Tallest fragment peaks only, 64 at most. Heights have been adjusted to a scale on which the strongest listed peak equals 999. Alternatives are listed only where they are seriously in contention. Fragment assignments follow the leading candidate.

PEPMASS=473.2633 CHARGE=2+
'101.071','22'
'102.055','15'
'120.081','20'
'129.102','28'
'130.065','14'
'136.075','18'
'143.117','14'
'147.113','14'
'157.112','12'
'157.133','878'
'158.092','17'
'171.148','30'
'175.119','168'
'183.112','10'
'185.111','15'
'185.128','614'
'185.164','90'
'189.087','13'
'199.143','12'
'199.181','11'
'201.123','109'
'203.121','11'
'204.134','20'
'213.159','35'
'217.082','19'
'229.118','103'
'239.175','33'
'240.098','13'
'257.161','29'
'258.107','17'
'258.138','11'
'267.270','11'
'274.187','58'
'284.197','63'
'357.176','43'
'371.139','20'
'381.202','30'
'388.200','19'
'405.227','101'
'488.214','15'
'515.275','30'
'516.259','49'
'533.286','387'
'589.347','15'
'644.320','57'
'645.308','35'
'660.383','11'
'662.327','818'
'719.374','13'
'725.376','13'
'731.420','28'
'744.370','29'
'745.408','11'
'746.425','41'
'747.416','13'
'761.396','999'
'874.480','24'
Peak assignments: y(1) +R = 175.119 | y(2) +V = 274.187 | y(3) +M = 405.227 | y(4) +Q = 533.286 | y(5) +E = 662.327 | y(6) +V = 761.396 | y(6)++ = 381.202 | y(7) +L = 874.480 | b(2) +AL = 185.128 | b(3) +V = 284.197 | y(1)-NH3 = 158.092 | y(2)-NH3 = 257.161 | y(3)-NH3 = 388.200 | y(4)-H2O = 515.275 | y(4)-NH3 = 516.259 | y(5)-H2O = 644.320 | y(6)-NH3 = 744.370 | a(2) = 157.133 | internal-LV-CO = 185.164 | internal-VE-CO = 201.123 | internal-LV = 213.159 | internal-VE = 229.118 | internal-EQ-H2O = 240.098 | internal-EQ = 258.107 | internal-VEQ = 357.176 | internal-VEQM = 488.214 | Imm-Q = 101.071 | Imm-E = 102.055
Sequence: ALVEQMVR [secure, 99%]
Mass error: +0.8 ppm
Matched intensity: 90%
Bond coverage: 7 of 7
Source protein: N-acetyltransferase domain-containing protein (Mp_5g22230, A0AAF6BL21)
Species: Marchantia polymorpha
Neutral mass: 944.512 Da

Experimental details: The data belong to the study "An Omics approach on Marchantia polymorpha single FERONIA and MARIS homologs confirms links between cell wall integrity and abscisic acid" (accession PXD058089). In terms of species, the sample is from Marchantia polymorpha. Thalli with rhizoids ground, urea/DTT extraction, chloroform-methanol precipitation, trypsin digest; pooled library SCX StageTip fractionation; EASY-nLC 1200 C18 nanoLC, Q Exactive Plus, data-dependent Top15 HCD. Experimental condition: run type: fraction series; material: thallus with rhizoids; pooled conditions: Tak-1, Tak-2, Mpfer-1, Mpmri-1; extract: strong cation exchange fractionation; fraction: SCX fraction 7. Proteolytic enzyme: trypsin. Peptides were fragmented with HCD and the spectra were recorded on Q Exactive Plus.